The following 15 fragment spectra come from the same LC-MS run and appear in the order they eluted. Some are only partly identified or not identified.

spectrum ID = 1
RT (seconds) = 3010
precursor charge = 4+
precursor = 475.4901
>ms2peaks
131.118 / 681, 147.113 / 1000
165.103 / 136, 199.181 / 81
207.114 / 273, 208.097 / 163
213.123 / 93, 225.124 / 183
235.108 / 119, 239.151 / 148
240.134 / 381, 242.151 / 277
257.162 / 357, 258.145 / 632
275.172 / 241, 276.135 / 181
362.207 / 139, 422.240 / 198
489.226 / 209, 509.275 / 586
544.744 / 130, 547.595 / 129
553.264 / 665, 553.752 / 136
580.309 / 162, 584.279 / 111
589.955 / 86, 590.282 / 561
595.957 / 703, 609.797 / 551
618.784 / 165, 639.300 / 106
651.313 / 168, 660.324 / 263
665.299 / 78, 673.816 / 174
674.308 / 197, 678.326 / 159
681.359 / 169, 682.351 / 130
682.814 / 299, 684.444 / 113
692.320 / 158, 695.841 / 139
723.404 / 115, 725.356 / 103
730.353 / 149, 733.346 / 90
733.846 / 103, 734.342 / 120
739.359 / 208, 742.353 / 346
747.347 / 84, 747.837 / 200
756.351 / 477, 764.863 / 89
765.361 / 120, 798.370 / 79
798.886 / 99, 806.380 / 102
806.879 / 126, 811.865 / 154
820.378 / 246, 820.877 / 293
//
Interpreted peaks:
- y1+, 147.11
- internal SF-CO, 207.11
- b2-NH3+, 225.12
- internal SF, 235.11
- b2+, 242.15
- y2-H2O+, 257.16
- y2-NH3+, 258.15
- y2+, 275.17
- internal FQ, 276.14
- y3+, 422.24
- y4+, 509.28
- y13+++, 553.26
- y5+, 580.31
- y14+++, 595.96
- b9++, 609.80
- b10-H2O++, 651.31
- b10++, 660.32
- y11-H2O++, 678.33
- y6+, 681.36
- b11++, 695.84
- b12-H2O++, 730.35
- b12++, 739.36
Sequence: LQQRYEREDTASFQK [confident]
Calculated mass: 1897.9282 Da
Neutral mass: 1897.931 Da
Order not shown by the fragments: Q3-D9

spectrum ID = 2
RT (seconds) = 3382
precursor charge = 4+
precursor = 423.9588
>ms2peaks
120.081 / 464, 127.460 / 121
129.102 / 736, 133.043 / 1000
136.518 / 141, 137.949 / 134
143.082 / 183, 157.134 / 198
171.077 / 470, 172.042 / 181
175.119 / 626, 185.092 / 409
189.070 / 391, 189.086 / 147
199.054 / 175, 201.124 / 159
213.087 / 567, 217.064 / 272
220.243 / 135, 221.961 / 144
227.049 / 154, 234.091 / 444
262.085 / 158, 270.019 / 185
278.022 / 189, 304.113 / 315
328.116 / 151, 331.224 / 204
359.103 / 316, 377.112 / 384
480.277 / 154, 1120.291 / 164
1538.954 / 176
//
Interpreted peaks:
- immonium F, 120.08
- a1+, 133.04
- y1+, 175.12
- a2+, 234.09
- b2+, 262.09
- internal DPD, 328.12
- y2+, 331.22
- b3-H2O+, 359.10
- b3+, 377.11
Sequence: C[+57.0215]TDPDANKALFERR [probable]
Calculated mass: 1691.8050 Da
Neutral mass: 1691.806 Da
Order not shown by the fragments: C1-T2, P4-E12

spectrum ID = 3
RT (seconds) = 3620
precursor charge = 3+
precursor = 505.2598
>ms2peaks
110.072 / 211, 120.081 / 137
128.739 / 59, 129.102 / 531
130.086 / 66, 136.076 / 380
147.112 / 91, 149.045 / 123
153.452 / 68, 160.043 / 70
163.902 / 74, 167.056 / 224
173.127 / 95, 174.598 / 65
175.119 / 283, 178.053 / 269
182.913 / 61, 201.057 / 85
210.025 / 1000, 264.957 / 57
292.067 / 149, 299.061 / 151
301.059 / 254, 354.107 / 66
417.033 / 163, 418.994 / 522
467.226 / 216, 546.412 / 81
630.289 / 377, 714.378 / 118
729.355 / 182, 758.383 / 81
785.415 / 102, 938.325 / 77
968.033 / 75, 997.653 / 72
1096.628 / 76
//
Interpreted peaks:
- b2-H2O++, 120.08
- immonium Y, 136.08
- y1+, 175.12
- y3+, 467.23
- y4+, 630.29
- b6+, 714.38
- y5+, 729.36
- b7+, 785.42
Sequence: KQLSEQAVYYER [probable]
Calculated mass: 1512.7573 Da
Neutral mass: 1512.758 Da
Order not shown by the fragments: K1-Q6, Y10-E11

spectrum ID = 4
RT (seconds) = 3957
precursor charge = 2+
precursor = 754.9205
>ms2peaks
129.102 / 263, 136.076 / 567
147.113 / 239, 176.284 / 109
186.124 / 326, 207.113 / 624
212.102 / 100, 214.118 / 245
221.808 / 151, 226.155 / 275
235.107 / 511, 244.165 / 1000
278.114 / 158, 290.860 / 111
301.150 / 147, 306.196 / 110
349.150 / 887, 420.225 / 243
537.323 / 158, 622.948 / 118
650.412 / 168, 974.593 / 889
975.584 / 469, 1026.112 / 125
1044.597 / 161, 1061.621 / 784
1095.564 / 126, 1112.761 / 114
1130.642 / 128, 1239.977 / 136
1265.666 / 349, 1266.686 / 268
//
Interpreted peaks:
- y1-H2O+, 129.10
- immonium Y, 136.08
- y1+, 147.11
- internal NV-CO, 186.12
- a2+, 207.11
- internal PN, 212.10
- internal NV, 214.12
- y2-H2O+, 226.16
- b2+, 235.11
- y2+, 244.17
- internal YN, 278.11
- internal NVS, 301.15
- b3+, 349.15
- y4+, 537.32
- y5+, 650.41
- y8+, 974.59
- y9-NH3+, 1044.60
- y9+, 1061.62
- b11+, 1265.67
Sequence: AYNVSPNLLRHPK [confident]
Calculated mass: 1507.8259 Da
Neutral mass: 1507.826 Da
Order not shown by the fragments: A1-Y2, P6-L8, R10-H11

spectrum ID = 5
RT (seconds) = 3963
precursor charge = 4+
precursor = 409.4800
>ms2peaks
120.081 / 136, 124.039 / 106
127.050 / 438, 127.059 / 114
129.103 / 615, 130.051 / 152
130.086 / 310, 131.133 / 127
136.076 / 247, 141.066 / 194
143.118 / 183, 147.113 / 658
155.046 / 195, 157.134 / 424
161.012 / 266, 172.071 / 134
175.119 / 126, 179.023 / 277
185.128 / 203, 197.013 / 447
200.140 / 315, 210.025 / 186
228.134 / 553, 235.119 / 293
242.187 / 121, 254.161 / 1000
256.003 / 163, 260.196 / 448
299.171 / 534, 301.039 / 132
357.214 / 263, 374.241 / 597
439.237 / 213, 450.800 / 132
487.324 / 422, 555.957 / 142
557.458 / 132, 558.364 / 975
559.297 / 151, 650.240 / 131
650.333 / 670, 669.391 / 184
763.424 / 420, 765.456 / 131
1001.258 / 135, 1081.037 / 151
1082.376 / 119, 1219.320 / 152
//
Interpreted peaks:
- y1-H2O+, 129.10
- y1-NH3+, 130.09
- y1+, 147.11
- internal AI-CO, 157.13
- internal AI, 185.13
- internal LN-CO, 200.14
- internal LN, 228.13
- internal PH, 235.12
- y2-H2O+, 242.19
- b2+, 254.16
- y2+, 260.20
- internal LNA, 299.17
- y3-NH3+, 357.21
- y3+, 374.24
- b8++, 439.24
- y4+, 487.32
- y5+, 558.36
- b6+, 650.33
- y6-H2O+, 669.39
- b7+, 763.42
Sequence: RPHTTGLNAEAINLK [confident]
Calculated mass: 1633.8900 Da
Neutral mass: 1633.891 Da
Order not shown by the fragments: R1-P2, H3-G6, A9-E10

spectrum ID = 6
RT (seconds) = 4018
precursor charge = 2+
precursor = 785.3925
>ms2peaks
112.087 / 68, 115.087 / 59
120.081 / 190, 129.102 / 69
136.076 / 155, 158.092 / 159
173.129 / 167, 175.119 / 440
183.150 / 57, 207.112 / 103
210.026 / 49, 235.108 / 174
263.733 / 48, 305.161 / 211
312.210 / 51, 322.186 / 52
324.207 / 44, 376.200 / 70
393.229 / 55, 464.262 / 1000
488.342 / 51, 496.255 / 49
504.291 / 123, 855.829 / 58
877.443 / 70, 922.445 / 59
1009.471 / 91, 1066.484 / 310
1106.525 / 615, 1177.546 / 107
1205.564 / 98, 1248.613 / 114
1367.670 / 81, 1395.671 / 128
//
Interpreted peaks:
- immonium R-NH3, 112.09
- immonium F, 120.08
- immonium Y, 136.08
- y1-NH3+, 158.09
- y1+, 175.12
- a2+, 207.11
- b2+, 235.11
- y2-NH3+, 305.16
- y2+, 322.19
- y3-NH3+, 376.20
- y3+, 393.23
- y4+, 464.26
- b10++, 496.26
- b4+, 504.29
- b9+, 877.44
- y9+, 922.45
- y10+, 1009.47
- y11+, 1066.48
- b11+, 1106.53
- b12+, 1177.55
- y12-NH3+, 1205.56
- b13+, 1248.61
- a14+, 1367.67
- b14+, 1395.67
Sequence: YALRGSSAANDAAFR [confident]
Calculated mass: 1568.7696 Da
Neutral mass: 1568.770 Da
Order not shown by the fragments: Y1-A2, L3-R4, S7-A9

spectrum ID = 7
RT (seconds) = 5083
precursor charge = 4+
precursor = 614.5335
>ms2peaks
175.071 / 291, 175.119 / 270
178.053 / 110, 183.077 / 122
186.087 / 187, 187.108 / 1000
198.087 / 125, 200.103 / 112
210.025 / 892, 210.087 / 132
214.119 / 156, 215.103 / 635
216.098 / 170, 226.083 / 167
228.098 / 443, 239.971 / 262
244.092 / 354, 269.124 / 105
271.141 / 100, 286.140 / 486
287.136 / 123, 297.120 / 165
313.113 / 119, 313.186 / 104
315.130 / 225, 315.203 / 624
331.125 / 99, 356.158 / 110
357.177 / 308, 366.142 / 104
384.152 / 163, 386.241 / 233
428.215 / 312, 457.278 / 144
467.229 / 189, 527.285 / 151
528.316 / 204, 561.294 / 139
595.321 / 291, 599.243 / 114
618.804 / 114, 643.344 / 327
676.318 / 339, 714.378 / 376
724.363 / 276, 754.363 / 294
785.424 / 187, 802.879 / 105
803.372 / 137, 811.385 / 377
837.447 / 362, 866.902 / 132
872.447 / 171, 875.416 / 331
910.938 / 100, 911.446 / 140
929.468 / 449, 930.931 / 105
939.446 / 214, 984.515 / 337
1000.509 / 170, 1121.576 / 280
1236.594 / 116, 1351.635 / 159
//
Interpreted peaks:
- y1+, 175.12
- internal GAG, 186.09
- internal SAG-H2O, 198.09
- internal AGA, 200.10
- internal SAG, 216.10
- b3-H2O+, 228.10
- internal NGV, 271.14
- y2-NH3+, 287.14
- b4-H2O+, 315.13
- y3+, 467.23
- y8++, 561.29
- y4+, 595.32
- y9++, 618.80
- y10++, 676.32
- y5+, 724.36
- y12++, 754.36
- y13-NH3++, 802.88
- y13++, 811.39
- y6+, 837.45
- y15-NH3++, 866.90
- y15++, 875.42
- y16++, 910.94
- y16++ 13C, 911.45
- y17-NH3++, 930.93
- y17++, 939.45
- y7+, 984.52
- y8+, 1121.58
- y9+, 1236.59
- y10+, 1351.64
Sequence: ASSSSSAGAGANGVDDHFLEKYER [confident]
Calculated mass: 2454.1048 Da
Neutral mass: 2454.105 Da
Order not shown by the fragments: A1-A7, G10-A11, G13-V14, Y22-E23
Looks chimeric with: DVAAAVASGTAGSAADAAAPAK (3+, m/z 614.98): b2+ 215.10, b3+ 286.14, y3+ 315.20, b4+ 357.18, y4+ 386.24, b5+ 428.22, y5+ 457.28, b6+ 527.29, y6+ 528.32, y7+ 643.34, y8+ 714.38, y10+ 872.45, y11+ 929.47, y12+ 1000.51

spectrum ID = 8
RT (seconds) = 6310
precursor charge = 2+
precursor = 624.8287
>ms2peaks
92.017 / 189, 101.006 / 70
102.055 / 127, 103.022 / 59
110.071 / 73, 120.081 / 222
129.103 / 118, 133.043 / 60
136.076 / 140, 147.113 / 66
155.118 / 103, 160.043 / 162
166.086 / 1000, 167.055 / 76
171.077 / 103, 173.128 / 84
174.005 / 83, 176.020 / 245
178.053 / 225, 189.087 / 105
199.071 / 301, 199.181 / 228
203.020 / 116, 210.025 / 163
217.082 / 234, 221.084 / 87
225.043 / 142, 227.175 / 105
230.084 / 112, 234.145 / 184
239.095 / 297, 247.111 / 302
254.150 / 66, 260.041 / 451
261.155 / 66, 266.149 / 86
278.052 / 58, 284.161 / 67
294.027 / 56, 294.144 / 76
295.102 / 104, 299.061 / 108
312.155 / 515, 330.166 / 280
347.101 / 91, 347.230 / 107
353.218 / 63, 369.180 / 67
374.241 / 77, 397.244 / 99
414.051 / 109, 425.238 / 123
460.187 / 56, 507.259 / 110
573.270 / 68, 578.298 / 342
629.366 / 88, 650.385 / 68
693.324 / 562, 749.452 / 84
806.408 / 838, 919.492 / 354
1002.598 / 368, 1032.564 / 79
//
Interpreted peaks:
- a1+, 102.06
- y1-H2O+, 129.10
- immonium C(cam), 133.04
- y1+, 147.11
- a2+, 189.09
- b2-H2O+, 199.07
- b2+, 217.08
- y2+, 234.15
- b3-H2O+, 312.16
- b3+, 330.17
- internal DAC[+57.0215], 347.10
- y3+, 347.23
- b4-H2O+, 425.24
- internal LDAC[+57.0215], 460.19
- y4+, 507.26
- y5+, 578.30
- y6+, 693.32
- y7+, 806.41
- y8+, 919.49
Sequence: ESLLLDAC[+57.0215]LSK [confident]
Calculated mass: 1247.6431 Da
Neutral mass: 1247.643 Da
Order not shown by the fragments: E1-S2
Looks chimeric with: VM[+15.9949]PGVVYLIGGK (2+, m/z 624.85): b2+ 247.11, y3+ 261.16, y4+ 374.24, y6+ 650.39, y7+ 749.45, y10+ 1002.60

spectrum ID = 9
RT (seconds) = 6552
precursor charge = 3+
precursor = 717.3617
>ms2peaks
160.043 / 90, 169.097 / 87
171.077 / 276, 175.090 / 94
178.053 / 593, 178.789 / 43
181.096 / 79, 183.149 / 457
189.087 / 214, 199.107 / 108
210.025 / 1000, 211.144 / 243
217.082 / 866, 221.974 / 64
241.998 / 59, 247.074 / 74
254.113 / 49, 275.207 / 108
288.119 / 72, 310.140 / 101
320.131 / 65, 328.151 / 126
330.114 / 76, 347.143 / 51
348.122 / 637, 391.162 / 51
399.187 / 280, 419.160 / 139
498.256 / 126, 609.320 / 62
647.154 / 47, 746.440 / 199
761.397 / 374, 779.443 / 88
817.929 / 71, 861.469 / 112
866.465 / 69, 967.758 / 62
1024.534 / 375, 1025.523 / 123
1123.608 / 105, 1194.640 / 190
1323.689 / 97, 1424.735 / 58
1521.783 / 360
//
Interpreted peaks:
- internal AP, 169.10
- internal PT-H2O, 181.10
- internal PL-CO, 183.15
- a2+, 189.09
- internal PT, 199.11
- internal PL, 211.14
- b2+, 217.08
- internal DM, 247.07
- y2+, 275.21
- internal PTE-H2O, 310.14
- a3+, 320.13
- internal PTE, 328.15
- b3-H2O+, 330.11
- b3+, 348.12
- a4+, 391.16
- internal PTEA, 399.19
- b4+, 419.16
- internal PTEAV, 498.26
- y6+, 746.44
- y13++, 761.40
- y14++, 817.93
- y7+, 861.47
- y15++, 866.47
- y8+, 1024.53
- y9+, 1123.61
- y10+, 1194.64
- y11+, 1323.69
- y12+, 1424.74
- y13+, 1521.78
Sequence: TDMAPLPTEAVYDTEQLKK [confident]
Calculated mass: 2149.0613 Da
Neutral mass: 2149.063 Da
Order not shown by the fragments: T1-D2, T14-L17

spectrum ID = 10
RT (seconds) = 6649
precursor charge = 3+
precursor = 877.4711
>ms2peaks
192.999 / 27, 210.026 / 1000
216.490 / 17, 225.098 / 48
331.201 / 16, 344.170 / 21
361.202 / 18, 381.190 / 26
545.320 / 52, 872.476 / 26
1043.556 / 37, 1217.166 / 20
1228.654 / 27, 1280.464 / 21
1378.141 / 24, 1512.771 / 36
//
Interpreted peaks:
- b2+, 225.10
- y2-NH3+, 344.17
- y2+, 361.20
- b4+, 381.19
- y4+, 545.32
- b20++, 1043.56
- b23++, 1228.65
- y13+, 1512.77
Sequence: HSGVATVGRPRPPSSYPPIEALWR [probable]
Calculated mass: 2629.3877 Da
Neutral mass: 2629.391 Da
Order not shown by the fragments: H1-S2, G3-V4, A5-R11, P12-E20, A21-L22

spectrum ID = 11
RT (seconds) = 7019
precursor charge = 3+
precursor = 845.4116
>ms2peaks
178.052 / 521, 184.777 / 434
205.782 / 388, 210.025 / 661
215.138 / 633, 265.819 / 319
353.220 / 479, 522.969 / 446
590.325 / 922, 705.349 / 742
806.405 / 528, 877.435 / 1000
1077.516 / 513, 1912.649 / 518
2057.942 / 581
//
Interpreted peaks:
- a2+, 215.14
- y5+, 590.33
- y6+, 705.35
- y7+, 806.41
- y8+, 877.44
- y10+, 1077.52
Sequence: ELGVLERAEC[+57.0215]QTAAEATDVTQSR [possible]
Neutral mass: 2533.213 Da

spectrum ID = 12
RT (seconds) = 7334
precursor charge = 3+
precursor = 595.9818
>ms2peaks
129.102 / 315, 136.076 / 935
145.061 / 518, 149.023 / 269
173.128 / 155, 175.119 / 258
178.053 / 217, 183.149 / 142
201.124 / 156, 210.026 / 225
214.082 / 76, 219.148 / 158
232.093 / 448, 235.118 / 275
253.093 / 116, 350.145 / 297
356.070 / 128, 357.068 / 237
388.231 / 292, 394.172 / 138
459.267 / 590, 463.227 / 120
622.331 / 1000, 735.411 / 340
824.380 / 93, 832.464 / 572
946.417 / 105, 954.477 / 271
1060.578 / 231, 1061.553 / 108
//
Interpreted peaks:
- immonium Y, 136.08
- b2+, 145.06
- internal SL-CO, 173.13
- y1+, 175.12
- internal SL, 201.12
- b3-H2O+, 214.08
- b3+, 232.09
- internal PH, 235.12
- internal HD, 253.09
- internal PHD, 350.15
- y3+, 388.23
- y4+, 459.27
- internal PHDL, 463.23
- y5+, 622.33
- y6+, 735.41
- y7+, 832.46
- b9+, 954.48
- y9+, 1060.58
Sequence: SGSLFPHDLPLYAVNR [confident]
Calculated mass: 1784.9210 Da
Neutral mass: 1784.924 Da
Order not shown by the fragments: S1-G2, L4-H7, D8-L9, V14-N15

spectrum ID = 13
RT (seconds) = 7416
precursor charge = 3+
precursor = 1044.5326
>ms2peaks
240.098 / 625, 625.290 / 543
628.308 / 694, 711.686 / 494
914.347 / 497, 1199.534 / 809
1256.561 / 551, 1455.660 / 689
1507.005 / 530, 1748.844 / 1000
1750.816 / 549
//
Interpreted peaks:
- b2-H2O+, 240.10
- y5+, 625.29
- b5-H2O+, 628.31
- y10+, 1199.53
- y11+, 1256.56
- y14+, 1455.66
- y17+, 1748.84
Sequence: EQLQFVGSIGPKVPPVAGAGPAYQDEYGTR [possible]
Neutral mass: 3130.576 Da

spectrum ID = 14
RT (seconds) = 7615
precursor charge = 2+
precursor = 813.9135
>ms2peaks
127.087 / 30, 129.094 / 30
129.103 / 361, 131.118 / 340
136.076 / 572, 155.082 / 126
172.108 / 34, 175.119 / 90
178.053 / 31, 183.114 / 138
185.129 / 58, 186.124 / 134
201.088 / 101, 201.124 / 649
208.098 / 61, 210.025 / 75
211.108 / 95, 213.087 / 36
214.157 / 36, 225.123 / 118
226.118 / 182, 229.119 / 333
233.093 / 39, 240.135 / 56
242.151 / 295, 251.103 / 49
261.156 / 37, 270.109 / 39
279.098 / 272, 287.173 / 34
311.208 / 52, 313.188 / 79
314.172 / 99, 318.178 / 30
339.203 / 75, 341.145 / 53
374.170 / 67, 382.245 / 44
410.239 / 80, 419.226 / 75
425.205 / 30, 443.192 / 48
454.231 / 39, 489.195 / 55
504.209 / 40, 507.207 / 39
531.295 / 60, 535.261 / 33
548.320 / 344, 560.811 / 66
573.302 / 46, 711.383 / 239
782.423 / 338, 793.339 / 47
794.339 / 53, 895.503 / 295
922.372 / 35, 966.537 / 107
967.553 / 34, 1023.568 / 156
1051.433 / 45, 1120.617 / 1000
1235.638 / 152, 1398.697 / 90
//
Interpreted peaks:
- internal PG-CO, 127.09
- immonium Y, 136.08
- internal PG, 155.08
- y1+, 175.12
- internal AL, 185.13
- a2+, 201.12
- b2-H2O+, 211.11
- internal DP, 213.09
- internal PGA, 226.12
- b2+, 229.12
- internal GAL, 242.15
- internal YD-CO, 251.10
- internal DPG, 270.11
- internal YD, 279.10
- internal GALA, 313.19
- internal PGAL, 339.20
- internal DPGA, 341.15
- b3-H2O+, 374.17
- internal PGALA, 410.24
- internal ALAY, 419.23
- b4-H2O+, 489.20
- b4+, 507.21
- y4-NH3+, 531.30
- y4+, 548.32
- y10++, 560.81
- internal PGALAY, 573.30
- y5+, 711.38
- y6+, 782.42
- y7+, 895.50
- y8+, 966.54
- y9+, 1023.57
- y10+, 1120.62
- y11+, 1235.64
- y12+, 1398.70
Sequence: EVYDPGALAYPLYR [confident]
Calculated mass: 1625.8090 Da
Neutral mass: 1625.812 Da
Order not shown by the fragments: E1-V2, P11-Y13

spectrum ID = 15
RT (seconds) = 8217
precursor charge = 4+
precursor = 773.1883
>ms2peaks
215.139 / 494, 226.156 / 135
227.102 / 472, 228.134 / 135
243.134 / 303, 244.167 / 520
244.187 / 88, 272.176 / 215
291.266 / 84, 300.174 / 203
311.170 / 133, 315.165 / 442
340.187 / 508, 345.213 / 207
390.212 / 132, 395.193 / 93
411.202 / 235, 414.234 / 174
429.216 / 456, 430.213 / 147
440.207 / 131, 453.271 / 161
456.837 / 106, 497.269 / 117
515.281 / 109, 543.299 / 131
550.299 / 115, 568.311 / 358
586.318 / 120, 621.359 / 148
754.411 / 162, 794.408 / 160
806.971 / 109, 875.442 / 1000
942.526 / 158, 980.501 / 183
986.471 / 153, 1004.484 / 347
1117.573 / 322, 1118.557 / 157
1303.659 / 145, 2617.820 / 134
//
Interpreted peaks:
- y2-H2O+, 226.16
- internal VGA, 228.13
- y2+, 244.17
- b3+, 315.17
- internal PEL, 340.19
- y3+, 345.21
- internal PAPE, 395.19
- b4+, 414.23
- internal PELL, 453.27
- b5-H2O+, 497.27
- b5+, 515.28
- b6-H2O+, 568.31
- b6+, 586.32
- internal PAPELL, 621.36
- b8+, 754.41
- y17++, 942.53
- b10+, 980.50
Sequence: SVQVTAPAPELLPVGADLFAILREEKTPK [probable]
Calculated mass: 3088.7172 Da
Neutral mass: 3088.724 Da
Order not shown by the fragments: S1-Q3, P7-A8, P9-E10, P13-K26, P28-K29
Looks chimeric with: EIWLEPTWTWGK (2+, m/z 773.39): b2+ 243.13, y3+ 390.21, y7+ 875.44, y8+ 1004.48, y9+ 1117.57

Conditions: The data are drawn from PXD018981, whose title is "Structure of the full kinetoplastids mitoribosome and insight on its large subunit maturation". Species listed for the study: Leishmania tarentolae and Trypanosoma cruzi cruzi. The protease here was trypsin. Tandem mass spectra were obtained on Q Exactive.